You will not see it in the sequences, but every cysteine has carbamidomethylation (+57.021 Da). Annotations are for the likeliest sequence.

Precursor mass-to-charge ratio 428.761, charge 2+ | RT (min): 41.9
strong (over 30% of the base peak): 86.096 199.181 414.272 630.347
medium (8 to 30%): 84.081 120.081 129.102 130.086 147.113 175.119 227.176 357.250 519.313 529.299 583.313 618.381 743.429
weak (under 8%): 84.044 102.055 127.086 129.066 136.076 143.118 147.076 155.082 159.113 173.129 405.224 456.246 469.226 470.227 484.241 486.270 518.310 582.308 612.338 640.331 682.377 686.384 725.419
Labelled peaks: y1 (147.113), y3 (357.250), y4 (414.272), y5 (529.299), y6 (630.347), y7 (743.429), b2 (227.176), y1-18 (129.102), y1-17 (130.086), y6-18 (612.338), y7-18 (725.419), a2 (199.181), internal GP-28 (127.086), internal GP (155.082), imm K-17 (84.081), imm L/I (86.096)
Best match: LLTDGPLK (99%)
Chemical formula: C39H69N9O12 | Explained intensity: 70% | Bonds covered: 6 of 7 | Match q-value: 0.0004 | Source protein: Maf-like protein DDB_G0281937 (KIW84_042842, A0A9D4XDR6) | Position in protein: 66-73 | Taxon: Pisum sativum | Precursor neutral mass: 855.507 Da

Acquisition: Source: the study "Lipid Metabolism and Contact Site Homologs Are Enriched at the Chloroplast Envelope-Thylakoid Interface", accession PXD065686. Sample species: Lathyrus oleraceus. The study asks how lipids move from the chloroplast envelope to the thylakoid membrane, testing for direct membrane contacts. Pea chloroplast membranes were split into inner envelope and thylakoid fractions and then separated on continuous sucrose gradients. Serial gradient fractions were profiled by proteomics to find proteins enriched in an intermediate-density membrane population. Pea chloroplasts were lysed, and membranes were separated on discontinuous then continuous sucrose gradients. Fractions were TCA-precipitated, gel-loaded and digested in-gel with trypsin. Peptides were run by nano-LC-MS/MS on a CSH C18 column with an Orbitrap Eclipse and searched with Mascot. Sample details: material: chloroplast membrane fraction; extract: sucrose gradient membrane fraction, in-gel tryptic digest. Proteolytic enzyme: trypsin. Spectra from Orbitrap Eclipse.